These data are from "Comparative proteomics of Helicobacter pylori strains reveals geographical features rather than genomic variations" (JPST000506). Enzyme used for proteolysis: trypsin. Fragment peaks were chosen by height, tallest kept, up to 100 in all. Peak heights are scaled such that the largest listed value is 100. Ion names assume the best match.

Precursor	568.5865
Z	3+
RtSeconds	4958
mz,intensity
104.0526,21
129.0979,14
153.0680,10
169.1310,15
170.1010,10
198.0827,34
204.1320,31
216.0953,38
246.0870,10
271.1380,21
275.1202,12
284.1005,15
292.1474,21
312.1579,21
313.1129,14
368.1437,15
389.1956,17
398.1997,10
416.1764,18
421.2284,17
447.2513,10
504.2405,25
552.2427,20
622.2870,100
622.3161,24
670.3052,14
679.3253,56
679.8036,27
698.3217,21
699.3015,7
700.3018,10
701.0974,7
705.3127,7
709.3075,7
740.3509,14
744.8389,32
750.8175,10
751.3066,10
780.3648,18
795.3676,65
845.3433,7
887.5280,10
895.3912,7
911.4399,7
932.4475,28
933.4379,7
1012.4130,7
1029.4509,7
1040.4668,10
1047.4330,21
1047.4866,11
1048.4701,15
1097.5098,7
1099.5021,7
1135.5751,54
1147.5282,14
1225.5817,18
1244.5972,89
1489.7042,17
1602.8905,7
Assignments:
204.1320	y2
504.2405	y6
698.3217	y7
795.3676	y8
932.4475	y9
622.2870	y12(2+)
679.3253	y13(2+)
744.8389	y14(2+)
780.3648	y15(2+)
216.0953	b3
750.8175	b15(2+)
1029.4509	y10-18
1225.5817	y12-18
670.3052	y13-18(2+)
312.1579	int(PVD)
740.3509	int(PVDHPH[+57.0215])
104.0526	Imm-M
Top candidate: GSAMNPVDHPH[+57.0215]GGGEGK
Confidence: 0.65
Next best: GSAMNPVDHPHGGGE[+57.0215]GK (confidence 0.05); anything else (confidence 0.30)
The site of the modification is ambiguous.
Observed mass: 1702.738 Da